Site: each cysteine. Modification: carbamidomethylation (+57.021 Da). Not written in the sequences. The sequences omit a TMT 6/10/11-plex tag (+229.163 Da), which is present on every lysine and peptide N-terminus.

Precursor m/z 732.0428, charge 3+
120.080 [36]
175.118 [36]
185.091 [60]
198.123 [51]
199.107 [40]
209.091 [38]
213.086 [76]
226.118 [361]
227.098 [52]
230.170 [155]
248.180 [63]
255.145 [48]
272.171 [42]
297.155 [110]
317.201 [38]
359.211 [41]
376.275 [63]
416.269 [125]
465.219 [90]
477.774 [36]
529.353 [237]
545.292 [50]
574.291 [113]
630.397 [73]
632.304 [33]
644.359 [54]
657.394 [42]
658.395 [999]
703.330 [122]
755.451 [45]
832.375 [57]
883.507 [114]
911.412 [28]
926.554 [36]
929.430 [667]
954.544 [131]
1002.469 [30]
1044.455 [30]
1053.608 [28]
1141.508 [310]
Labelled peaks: y1 = 175.118; y2 = 272.171; y6 = 574.291; y7 = 703.330; y8 = 832.375; y9 = 929.430; y9(2+) = 465.219; y10 = 1044.455; y11 = 1141.508; b1 = 317.201; b2 = 416.269; b3 = 529.353; b4 = 658.395; b5 = 755.451; b6 = 883.507; b7 = 954.544; b8 = 1053.608; y2-17 = 255.145; y9-18 = 911.412; a4 = 630.397; a7 = 926.554; int(PD-28) = 185.091; int(PQ-28) = 198.123; int(PD) = 213.086; int(PQ) = 226.118; int(PQA) = 297.155; tag ion = 230.170
Top hit: SVLEPQAVPDPEEGSSAPR (prob. 99%)
Modifications: only the fixed ones | Precursor mass error: -2.3 ppm | Matched intensity: 88% | Bond coverage: 15 of 18 | Organism: Homo sapiens | Residues whose order the peaks leave open: G14-A17

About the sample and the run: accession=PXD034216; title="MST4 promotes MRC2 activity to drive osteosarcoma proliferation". In terms of species, the sample is from Homo sapiens. The sample: strain: SaOS-2; material: osteosarcoma cells; tmt mix: MST4 overexpression and empty vector control, three replicates each. Proteins were subjected to digestion with trypsin. Fragment spectra were generated by HCD and measured on Orbitrap Fusion.